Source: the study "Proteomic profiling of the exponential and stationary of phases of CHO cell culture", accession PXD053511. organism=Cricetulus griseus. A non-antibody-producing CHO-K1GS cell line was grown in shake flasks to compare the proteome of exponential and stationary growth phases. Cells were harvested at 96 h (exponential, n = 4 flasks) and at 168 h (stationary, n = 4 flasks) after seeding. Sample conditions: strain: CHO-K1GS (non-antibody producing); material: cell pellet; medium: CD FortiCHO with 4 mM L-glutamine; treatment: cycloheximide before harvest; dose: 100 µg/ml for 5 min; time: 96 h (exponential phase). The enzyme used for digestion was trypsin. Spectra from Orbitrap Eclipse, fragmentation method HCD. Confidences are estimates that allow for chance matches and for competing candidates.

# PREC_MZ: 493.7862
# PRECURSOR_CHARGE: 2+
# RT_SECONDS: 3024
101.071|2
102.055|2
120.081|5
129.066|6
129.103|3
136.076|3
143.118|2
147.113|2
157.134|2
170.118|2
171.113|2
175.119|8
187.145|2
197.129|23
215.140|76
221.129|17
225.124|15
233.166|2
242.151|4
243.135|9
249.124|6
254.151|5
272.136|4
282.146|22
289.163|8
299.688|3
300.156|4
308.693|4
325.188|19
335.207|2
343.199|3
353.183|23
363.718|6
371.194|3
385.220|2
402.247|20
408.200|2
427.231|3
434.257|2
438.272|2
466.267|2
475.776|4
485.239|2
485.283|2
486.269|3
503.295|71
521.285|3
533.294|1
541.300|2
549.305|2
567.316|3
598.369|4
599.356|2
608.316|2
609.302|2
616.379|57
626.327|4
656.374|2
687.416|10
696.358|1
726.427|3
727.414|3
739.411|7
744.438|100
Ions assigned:
mz,ion
101.071,internal GA-CO
102.055,a1
129.066,internal GA
143.118,internal IG-CO
171.113,internal IG
175.119,y1
215.140,a2
225.124,b2-H2O
242.151,internal IGA
243.135,b2
272.136,y2-NH3
282.146,b3-H2O
289.163,y2
299.688,y5-H2O^2
300.156,b3
308.693,y5^2
335.207,y6-H2O^2
343.199,a4
353.183,b4-H2O
363.718,y7-H2O^2
371.194,b4
385.220,y3-NH3
402.247,y3
466.267,b5-H2O
485.283,y4-H2O
486.269,y4-NH3
503.295,y4
567.316,b6-H2O
598.369,y5-H2O
599.356,y5-NH3
616.379,y5
687.416,y6
726.427,y7-H2O
727.414,y7-NH3
744.438,y7
Proposed sequence: EIGALTLNR
Est. probability: 0.99
Competing matches: none found
Elemental formula: C42H75N13O14
Calculated mass: 985.5556 Da
Matched intensity: 79%
Cleavages seen: 7 of 8
Measured neutral mass: 985.558 Da
Residues the ladder does not order: E1-I2